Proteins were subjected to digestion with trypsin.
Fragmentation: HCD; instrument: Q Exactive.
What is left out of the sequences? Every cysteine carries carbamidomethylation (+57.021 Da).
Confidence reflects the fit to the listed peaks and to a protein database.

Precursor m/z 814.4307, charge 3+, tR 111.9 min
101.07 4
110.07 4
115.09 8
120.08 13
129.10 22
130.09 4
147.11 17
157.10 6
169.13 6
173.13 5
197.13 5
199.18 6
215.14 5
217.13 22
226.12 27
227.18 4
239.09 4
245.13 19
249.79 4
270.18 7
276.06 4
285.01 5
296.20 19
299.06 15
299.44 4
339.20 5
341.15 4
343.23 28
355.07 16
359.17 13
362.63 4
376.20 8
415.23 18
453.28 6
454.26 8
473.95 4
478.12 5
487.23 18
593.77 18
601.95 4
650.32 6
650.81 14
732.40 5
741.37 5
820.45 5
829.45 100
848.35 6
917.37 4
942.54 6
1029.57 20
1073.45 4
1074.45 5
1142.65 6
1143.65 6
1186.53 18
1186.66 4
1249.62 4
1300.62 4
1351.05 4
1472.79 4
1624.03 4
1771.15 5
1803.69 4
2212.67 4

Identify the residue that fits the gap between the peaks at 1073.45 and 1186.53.
A residue mass of 113.08, that of leucine or isoleucine (L/I), matches the observed gap of 113.08.

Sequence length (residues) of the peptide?
It has 22 residues.

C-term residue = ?
Lysine, K.

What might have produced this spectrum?
GVLTSDCDPQLIISIPFNQPVK
Estimated confidence: high
Could also be: none close

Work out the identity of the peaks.
imm. Q: 101.07
imm. F: 120.08
a_2: 129.10
y_1-NH3: 130.09
y_1: 147.11
b_2: 157.10
internal PV-CO: 169.13
internal PV: 197.13
internal LI-CO: 199.18
internal LT: 215.14
internal PF-CO: 217.13
internal PQ: 226.12
internal LI: 227.18
internal PF: 245.13
b_3: 270.18
internal DC: 276.06
internal PQL: 339.20
internal DPQ: 341.15
y_3: 343.23
internal PFN: 359.17
y_7^2: 415.23
y_4-H2O: 453.28
y_4-NH3: 454.26
internal SDCD: 478.12
internal PFNQ: 487.23
y_6: 732.40
y_7: 829.45
b_8: 848.35
y_8: 942.54
y_9: 1029.57
b_10: 1073.45
b_10 isotope: 1074.45
y_10: 1142.65
y_10 isotope: 1143.65
b_11: 1186.53

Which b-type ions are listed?
b2, b3, b8, b10 and b11.

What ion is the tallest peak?
Peak m/z 829.45 -> y_7: the last 7 residues (PFNQPVK), charge 1+.

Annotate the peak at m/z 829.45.
What appears at m/z 829.45 is y_7, namely the last 7 residues (PFNQPVK), charge 1+.

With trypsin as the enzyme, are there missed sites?
Zero missed sites.